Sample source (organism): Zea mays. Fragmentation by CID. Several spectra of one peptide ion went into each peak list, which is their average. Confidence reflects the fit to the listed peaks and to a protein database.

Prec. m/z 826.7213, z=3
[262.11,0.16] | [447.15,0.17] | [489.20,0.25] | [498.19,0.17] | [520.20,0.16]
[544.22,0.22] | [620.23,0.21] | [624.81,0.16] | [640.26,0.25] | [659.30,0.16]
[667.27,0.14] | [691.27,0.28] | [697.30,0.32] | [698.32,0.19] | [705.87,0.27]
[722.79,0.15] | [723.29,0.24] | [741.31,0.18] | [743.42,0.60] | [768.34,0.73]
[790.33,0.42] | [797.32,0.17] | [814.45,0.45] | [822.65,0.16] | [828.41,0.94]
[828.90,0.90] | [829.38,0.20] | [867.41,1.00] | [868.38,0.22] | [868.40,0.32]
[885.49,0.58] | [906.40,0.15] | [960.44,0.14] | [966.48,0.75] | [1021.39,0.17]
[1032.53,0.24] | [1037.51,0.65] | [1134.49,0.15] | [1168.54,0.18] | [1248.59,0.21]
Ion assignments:
* 743.42 = y7+
* 814.45 = y8+
* 885.49 = y9+
* 1032.53 = y10+
* 498.19 = b4+
* 640.26 = b6+
* 741.31 = b7+
* 723.29 = b7-H2O+
Best candidate: YGYNAATGQYEDLM[+15.9949]AAGIIDPTK - fairly confident
Formula: C109H164N26O38S; Monoisotopic mass: 2477.1421 Da; Bonds covered: 7 of 22